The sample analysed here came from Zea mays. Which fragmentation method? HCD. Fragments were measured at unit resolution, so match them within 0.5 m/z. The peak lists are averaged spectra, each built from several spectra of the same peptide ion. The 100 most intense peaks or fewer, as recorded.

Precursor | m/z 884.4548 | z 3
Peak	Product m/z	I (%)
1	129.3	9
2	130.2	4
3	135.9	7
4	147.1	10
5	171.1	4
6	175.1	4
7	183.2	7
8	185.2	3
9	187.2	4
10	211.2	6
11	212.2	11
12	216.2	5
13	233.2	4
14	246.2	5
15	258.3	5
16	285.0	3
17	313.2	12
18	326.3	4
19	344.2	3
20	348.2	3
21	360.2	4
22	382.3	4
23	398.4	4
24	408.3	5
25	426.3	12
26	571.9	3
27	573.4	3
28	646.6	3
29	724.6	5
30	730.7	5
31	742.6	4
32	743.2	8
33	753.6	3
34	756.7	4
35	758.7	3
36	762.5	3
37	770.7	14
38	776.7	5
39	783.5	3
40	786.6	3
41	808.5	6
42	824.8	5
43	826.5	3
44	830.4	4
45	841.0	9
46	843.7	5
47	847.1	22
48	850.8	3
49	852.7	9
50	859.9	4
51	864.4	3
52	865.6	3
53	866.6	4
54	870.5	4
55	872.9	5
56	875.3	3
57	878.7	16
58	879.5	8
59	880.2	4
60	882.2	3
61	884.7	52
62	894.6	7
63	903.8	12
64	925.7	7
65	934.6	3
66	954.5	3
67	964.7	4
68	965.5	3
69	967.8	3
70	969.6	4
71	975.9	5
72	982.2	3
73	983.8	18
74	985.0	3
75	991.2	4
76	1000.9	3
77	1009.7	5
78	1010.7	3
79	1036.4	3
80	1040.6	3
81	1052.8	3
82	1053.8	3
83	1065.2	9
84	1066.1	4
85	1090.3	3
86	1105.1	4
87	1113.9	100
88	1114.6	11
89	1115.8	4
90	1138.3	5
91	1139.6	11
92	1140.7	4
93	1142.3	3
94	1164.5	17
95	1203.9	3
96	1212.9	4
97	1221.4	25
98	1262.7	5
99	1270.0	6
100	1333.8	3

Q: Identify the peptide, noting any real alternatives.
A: LPNTPYC[Carbamidomethyl]SATQRPLSAPYSTSLVK 99%

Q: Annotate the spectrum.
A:
y1-H2O: 129.3
y1: 147.1
a2: 183.2
b2: 211.2
y2: 246.2
b4: 426.3
y21-H2O³⁺: 770.7
y23-H2O³⁺: 841.0
y23³⁺: 847.1
prec-H2O³⁺: 878.7
b16²⁺: 879.5
y17²⁺: 903.8
y18²⁺: 983.8
y19²⁺: 1065.2
y20²⁺: 1113.9
y21²⁺: 1164.5
y22²⁺: 1221.4
y12: 1262.7

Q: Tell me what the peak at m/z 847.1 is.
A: At m/z 847.1 the ion is y23³⁺, which denotes the last 23 residues (PNTPYCSATQRPLSAPYSTSLVK), charge 3+.

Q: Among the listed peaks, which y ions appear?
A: y1, y2, y12, y17, y18, y19, y20, y21, y22 and y23.

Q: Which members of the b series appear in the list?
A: b2, b4 and b16.